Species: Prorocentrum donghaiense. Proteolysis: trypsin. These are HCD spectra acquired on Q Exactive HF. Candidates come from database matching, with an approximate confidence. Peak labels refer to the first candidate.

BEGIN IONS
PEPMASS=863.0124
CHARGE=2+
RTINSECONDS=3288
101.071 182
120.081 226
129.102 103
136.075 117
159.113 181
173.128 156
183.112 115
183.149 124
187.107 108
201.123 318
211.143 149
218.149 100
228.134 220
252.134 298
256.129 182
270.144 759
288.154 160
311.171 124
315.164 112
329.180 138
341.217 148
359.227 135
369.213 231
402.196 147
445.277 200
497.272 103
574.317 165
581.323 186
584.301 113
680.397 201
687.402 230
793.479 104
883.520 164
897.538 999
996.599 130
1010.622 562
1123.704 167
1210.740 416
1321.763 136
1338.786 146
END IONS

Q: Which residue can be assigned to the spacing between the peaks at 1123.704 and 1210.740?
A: Delta = 87.036; match: serine (S) (residue mass 87.032).

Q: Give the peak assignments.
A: imm. Q = 101.071, y1-H2O = 129.102, SV-CO internal = 159.113, a2 = 173.128, b2-H2O = 183.112, LP-CO internal = 183.149, SV internal = 187.107, b2 = 201.123, LP internal = 211.143, y2 = 218.149, VQ internal = 228.134, b3-H2O = 270.144, b3 = 288.154, QSI-H2O internal = 311.171, SVQ internal = 315.164, QSI internal = 329.180, b4-H2O = 369.213, SSVQ internal = 402.196, y4 = 445.277, b5-H2O = 497.272, y5 = 574.317, b6-H2O = 584.301, PILEQV internal = 680.397, y6 = 687.402, y8 = 897.538, y9 = 1010.622, y10 = 1123.704, y11 = 1210.740, y12-NH3 = 1321.763, y12 = 1338.786

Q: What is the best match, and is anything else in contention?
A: ISSVQSILPILEQVAK
Probability correct: 0.99

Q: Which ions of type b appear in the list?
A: b2 and b3.

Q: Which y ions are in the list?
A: y2, y4, y5, y6, y8, y9, y10, y11 and y12.

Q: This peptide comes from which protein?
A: Uncharacterized protein (PCOR1329_LOCUS73944, A0ABN9XB22, Prorocentrum cordatum), residues 255 to 270; the same sequence is also encoded elsewhere (other genes: 1).

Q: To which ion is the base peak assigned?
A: The peak at m/z 897.538 belongs to y8, i.e. the last 8 residues (PILEQVAK), charge 1+.